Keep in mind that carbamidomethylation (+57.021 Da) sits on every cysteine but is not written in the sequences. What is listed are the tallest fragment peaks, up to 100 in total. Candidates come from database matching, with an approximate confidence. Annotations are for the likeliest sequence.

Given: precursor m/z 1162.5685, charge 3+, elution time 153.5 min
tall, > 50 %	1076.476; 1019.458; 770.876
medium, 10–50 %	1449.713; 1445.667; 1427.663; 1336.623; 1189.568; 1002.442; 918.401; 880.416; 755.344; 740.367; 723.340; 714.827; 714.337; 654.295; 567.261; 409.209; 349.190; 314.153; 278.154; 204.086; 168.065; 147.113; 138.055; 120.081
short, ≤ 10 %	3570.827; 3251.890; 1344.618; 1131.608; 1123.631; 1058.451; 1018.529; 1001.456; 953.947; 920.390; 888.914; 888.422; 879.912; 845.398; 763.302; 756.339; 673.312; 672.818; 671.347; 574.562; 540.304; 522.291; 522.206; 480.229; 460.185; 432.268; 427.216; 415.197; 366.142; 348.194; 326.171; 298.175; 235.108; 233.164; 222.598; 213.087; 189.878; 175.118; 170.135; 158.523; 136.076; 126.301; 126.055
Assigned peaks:
- 120.081: Imm-F
- 136.076: Imm-Y
- 147.113: y(1)
- 213.087: internal PD
- 235.108: internal SF
- 278.154: y(2)
- 326.171: internal PDI
- 348.194: internal SFI
- 349.190: y(3)
- 427.216: internal PDIT
- 480.229: y(4)
- 540.304: internal PDITL
- 567.261: y(5)
- 654.295: y(6)
- 671.347: internal PDITLM
- 755.344: y(7)
- 918.401: y(8)
- 920.390: b(8)
- 1001.456: b(9)-18
- 1002.442: b(9)-17
- 1019.458: b(9)
- 1058.451: y(10)-18
- 1076.476: y(10)
- 1189.568: y(11)
- 1336.623: y(12)
- 1344.618: b(12)
- 1427.663: b(13)-18
- 1445.667: b(13)
- 1449.713: y(13)
Rank 1: LVGNNCDFVPDITLMSFILFLGTYTSSMAMK (confidence 99%)
Calculated monoisotopic mass: 3484.6791 Da; Error: +1.3 ppm; Share of listed intensity explained: 55%; Cleavages seen: 16 of 30; Taxon: Mus musculus; Residues the ladder does not order: L1-F8, P10-I12, L14-I18, G22-T23

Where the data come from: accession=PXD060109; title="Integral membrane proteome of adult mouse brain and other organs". The specimen is from Mus musculus. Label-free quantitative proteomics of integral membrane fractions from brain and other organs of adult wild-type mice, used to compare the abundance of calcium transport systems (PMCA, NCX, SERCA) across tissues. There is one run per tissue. Experimental condition: genotype: wild type; material: kidney; extract: integral membrane fraction (carbonate-extracted); time: adult. Cleavage enzyme: trypsin.